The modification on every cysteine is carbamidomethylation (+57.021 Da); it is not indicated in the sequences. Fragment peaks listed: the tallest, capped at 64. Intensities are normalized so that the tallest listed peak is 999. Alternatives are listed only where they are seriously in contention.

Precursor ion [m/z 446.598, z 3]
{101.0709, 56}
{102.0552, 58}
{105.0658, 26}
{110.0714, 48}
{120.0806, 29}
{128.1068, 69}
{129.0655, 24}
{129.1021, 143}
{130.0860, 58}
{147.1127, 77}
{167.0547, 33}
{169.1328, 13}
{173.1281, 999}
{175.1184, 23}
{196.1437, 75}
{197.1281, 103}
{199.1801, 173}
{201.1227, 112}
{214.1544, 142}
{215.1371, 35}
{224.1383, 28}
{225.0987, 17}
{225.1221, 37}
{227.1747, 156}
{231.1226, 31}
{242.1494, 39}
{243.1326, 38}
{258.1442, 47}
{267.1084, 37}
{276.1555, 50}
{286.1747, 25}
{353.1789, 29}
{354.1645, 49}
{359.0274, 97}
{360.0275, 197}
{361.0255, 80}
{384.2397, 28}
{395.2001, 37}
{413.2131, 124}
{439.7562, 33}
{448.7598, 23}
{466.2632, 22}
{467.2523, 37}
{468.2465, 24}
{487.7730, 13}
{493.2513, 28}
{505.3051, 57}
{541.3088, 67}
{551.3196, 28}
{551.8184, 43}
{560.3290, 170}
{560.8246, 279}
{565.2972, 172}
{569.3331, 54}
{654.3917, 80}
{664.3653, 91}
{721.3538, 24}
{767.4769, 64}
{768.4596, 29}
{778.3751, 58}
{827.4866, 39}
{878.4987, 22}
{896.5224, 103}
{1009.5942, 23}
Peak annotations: [(147.1127, "y1 +K"), (276.1555, "y2 +E"), (413.2131, "y3 +H"), (541.3088, "y4 +K"), (654.3917, "y5 +L"), (767.4769, "y6 +L"), (384.2397, "y6(2+)"), (896.5224, "y7 +E"), (448.7598, "y7(2+)"), (1009.5942, "y8 +I"), (505.3051, "y8(2+)"), (569.3331, "y9(2+) +Q"), (201.1227, "b2 +SI"), (129.1021, "y1-H2O"), (130.0860, "y1-NH3"), (258.1442, "y2-H2O"), (395.2001, "y3-H2O"), (878.4987, "y7-H2O"), (439.7562, "y7-H2O(2+)"), (560.3290, "y9-H2O(2+)"), (560.8246, "y9-NH3(2+)"), (173.1281, "a2"), (199.1801, "int LL-CO"), (214.1544, "int IQ-CO"), (215.1371, "int IE-CO"), (225.1221, "int IE-H2O"), (227.1747, "int LL"), (242.1494, "int IQ"), (243.1326, "int IE"), (267.1084, "int HE"), (101.0709, "Q immonium"), (102.0552, "E immonium"), (110.0714, "H immonium")]
Sequences that fit:
1. SIQIELLKHEK (99%)
Formula: C60H104N16O18 | Theoretical neutral mass: 1336.7715 Da | Taxon: Homo sapiens | Measured neutral mass: 1336.772 Da

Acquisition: Organism of origin: Homo sapiens. Sample details: material: ejaculated spermatozoa. Cleavage enzyme: trypsin. Fragmentation was carried out by HCD.